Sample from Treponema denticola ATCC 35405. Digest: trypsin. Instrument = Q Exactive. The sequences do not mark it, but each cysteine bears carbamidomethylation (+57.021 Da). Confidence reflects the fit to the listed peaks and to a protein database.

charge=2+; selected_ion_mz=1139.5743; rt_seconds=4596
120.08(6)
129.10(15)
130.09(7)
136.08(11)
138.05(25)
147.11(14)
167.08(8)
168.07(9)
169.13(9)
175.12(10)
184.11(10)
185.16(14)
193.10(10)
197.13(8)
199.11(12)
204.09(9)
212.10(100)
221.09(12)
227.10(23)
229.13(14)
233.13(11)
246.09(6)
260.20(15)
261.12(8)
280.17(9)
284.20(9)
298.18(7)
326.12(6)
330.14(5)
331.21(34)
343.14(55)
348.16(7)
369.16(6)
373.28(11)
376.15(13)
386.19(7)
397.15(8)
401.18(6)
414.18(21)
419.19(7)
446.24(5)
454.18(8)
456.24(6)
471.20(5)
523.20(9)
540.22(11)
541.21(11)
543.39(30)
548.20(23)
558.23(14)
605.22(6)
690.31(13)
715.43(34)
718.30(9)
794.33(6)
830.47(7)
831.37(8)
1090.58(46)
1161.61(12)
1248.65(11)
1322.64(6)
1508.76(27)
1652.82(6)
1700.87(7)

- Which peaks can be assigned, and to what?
  147.11 -> y1, 260.20 -> y2, 373.28 -> y3, 543.39 -> y5, 715.43 -> y7, 830.47 -> y8, 1090.58 -> y10, 1161.61 -> y11, 1248.65 -> y12, 1508.76 -> y14, 1652.82 -> y16, 129.10 -> y1-H2O, 130.09 -> y1-NH3, 185.16 -> a2, 284.20 -> internal-GLL, 330.14 -> internal-SPY-H2O, 343.14 -> internal-PNM, 348.16 -> internal-SPY, 376.15 -> internal-PYD, 414.18 -> internal-PNMA, 419.19 -> internal-PYSA, 471.20 -> internal-PNMAG, 548.20 -> internal-PYDGD, 558.23 -> internal-PNMAGS, 605.22 -> internal-PYDGDG, 136.08 -> imm(Y)

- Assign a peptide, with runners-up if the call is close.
    LVPNMAGSPYSAPYDGDGLLLK	99%

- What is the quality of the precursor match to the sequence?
  The theoretical m/z is 1139.5748, which gives an error of -0.5 ppm.

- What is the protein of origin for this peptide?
  Modulator of DNA gyrase family protein (TDE_1310, Q73N46), residues 280 to 301.

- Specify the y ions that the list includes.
  y1, y2, y3, y5, y7, y8, y10, y11, y12, y14 and y16.